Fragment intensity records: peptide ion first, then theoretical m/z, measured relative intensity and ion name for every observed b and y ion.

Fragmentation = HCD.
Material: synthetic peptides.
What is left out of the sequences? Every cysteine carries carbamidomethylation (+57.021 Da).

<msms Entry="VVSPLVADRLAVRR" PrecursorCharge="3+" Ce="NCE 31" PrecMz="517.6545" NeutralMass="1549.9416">
<mass>175.119 199.144 286.176 385.759 478.791 528.325 584.867 633.394 676.910 726.444</mass>
<intensity>16.0 21.0 5.0 11.0 5.0 9.0 7.0 37.0 100.0 15.0</intensity>
<label>"y1" "b2" "b3" "y6^2" "y8^2" "y9^2" "y10^2" "y11^2" "y12^2" "y13^2"</label>
</msms>

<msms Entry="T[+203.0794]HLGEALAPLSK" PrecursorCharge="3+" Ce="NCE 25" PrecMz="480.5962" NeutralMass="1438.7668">
<mass>147.113 234.145 444.282 515.319 568.327 628.403 699.440 828.483 885.504 998.588</mass>
<intensity>18.0 23.0 61.0 28.0 29.0 4.0 14.0 5.0 82.0 100.0</intensity>
<label>"y1" "y2" "y4" "y5" "y11^2" "y6" "y7" "y8" "y9" "y10"</label>
</msms>

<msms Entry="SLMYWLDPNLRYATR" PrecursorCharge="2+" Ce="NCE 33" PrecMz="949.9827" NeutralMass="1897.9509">
<mass>175.119 201.123 332.164 495.227 495.778 510.267 553.291 681.307 784.404 849.925 909.417 990.548</mass>
<intensity>6.0 4.0 6.0 3.0 100.0 2.0 1.0 2.0 1.0 2.0 2.0 12.0</intensity>
<label>"y1" "b2" "b3" "b4" "y8^2" "y4" "y9^2" "b5" "y12^2" "y13^2" "b7" "y8"</label>
</msms>